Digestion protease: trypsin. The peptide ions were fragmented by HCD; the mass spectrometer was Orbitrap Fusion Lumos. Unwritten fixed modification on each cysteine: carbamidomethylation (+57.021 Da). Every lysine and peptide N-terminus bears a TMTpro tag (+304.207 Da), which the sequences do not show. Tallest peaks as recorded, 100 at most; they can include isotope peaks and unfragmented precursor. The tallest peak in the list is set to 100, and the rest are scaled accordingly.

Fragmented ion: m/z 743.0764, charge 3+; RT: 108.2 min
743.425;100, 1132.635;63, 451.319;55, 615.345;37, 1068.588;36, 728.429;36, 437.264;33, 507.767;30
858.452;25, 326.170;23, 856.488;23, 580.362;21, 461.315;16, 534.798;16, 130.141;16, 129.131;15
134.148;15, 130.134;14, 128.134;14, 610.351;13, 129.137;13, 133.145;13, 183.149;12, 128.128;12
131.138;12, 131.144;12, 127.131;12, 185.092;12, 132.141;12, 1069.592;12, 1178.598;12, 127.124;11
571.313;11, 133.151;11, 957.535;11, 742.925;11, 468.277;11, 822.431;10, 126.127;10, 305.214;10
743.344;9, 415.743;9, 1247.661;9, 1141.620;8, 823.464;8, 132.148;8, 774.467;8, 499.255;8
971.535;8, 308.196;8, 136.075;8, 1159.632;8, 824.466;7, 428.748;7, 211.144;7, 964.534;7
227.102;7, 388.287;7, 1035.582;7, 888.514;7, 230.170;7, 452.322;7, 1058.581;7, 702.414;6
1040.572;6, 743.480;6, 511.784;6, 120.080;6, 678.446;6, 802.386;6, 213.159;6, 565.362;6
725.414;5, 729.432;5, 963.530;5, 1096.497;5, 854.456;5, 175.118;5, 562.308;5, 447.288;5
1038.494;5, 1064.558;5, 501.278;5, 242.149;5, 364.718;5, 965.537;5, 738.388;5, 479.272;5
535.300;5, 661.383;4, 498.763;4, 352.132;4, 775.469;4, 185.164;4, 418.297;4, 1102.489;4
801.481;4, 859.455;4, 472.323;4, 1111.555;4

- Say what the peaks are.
  451.32 y1 +K, 580.36 y2 +E, 858.45 y4 +DY, 971.54 y5 +L, 1068.59 y6 +P, 534.80 y6^2, 468.28 b1 +Y, 615.35 b2 +F, 728.43 b3 +L, 856.49 b4 +Q, 957.54 b5 +T, 1058.58 b6 +T, 1159.63 b7 +T, 725.41 y3-H2O, 1040.57 b6-H2O, 1141.62 b7-H2O, 326.17 internal PLD, 120.08 F immonium, 136.08 Y immonium, 305.21 intact tag, 126.13 reporter, 127.12 reporter, 127.13 reporter, 128.13 reporter, 128.13 reporter, 129.13 reporter, 129.14 reporter, 130.13 reporter, 130.14 reporter, 131.14 reporter, 131.14 reporter, 132.14 reporter, 132.15 reporter, 133.15 reporter, 133.15 reporter, 134.15 reporter, 452.32 y1 isotope, 535.30 y6^2 isotope, 729.43 b3 isotope, 859.46 y4 isotope, 1069.59 y6 isotope

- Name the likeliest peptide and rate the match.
    YFLQTTTPLDYEK (prob. 0.99)

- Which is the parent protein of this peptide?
  Protocadherin-1 (PCDH1, Q08174), residues 456 to 468.